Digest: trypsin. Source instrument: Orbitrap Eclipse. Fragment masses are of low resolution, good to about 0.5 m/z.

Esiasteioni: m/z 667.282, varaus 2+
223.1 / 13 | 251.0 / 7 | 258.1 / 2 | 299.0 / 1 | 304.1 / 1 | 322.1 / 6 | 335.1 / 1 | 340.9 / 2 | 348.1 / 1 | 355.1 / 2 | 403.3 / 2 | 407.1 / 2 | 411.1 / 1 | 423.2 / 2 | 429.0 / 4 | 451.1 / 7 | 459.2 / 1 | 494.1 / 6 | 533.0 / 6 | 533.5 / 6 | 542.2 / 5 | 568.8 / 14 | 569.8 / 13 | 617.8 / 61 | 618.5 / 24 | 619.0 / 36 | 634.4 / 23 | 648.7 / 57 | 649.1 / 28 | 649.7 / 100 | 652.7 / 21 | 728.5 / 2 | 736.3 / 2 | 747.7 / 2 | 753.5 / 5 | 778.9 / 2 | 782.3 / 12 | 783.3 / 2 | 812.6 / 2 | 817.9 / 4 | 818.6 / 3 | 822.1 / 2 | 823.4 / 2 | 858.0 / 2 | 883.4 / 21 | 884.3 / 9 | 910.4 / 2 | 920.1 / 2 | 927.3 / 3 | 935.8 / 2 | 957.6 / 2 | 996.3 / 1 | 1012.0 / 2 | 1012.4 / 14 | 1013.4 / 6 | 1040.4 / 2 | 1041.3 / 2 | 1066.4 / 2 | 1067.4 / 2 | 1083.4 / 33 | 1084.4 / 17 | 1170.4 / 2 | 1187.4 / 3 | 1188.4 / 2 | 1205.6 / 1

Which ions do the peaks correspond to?
407.1 = y3 +MEK | 494.1 = y4 +S | 782.3 = y7 +NSS | 883.4 = y8 +T | 1012.4 = y9 +E | 1083.4 = y10 +A | 542.2 = y10^2 | 251.0 = b2 +SY | 322.1 = b3 +A | 451.1 = b4 +E | 927.3 = b9 | 1187.4 = b11 +ME | 1066.4 = y10-NH3 | 649.1 = b6-NH3 | 223.1 = a2 | 783.3 = y7 iso1 | 884.3 = y8 iso1 | 1013.4 = y9 iso1 | 1067.4 = y10-NH3 iso1 | 1084.4 = y10 iso1 | 1188.4 = b11 iso1

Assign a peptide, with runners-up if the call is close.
{"SYAETNSSSMEK": "99%"}

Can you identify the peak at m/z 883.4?
m/z 883.4 corresponds to y8, i.e. the last 8 residues (TNSSSMEK), charge 1+.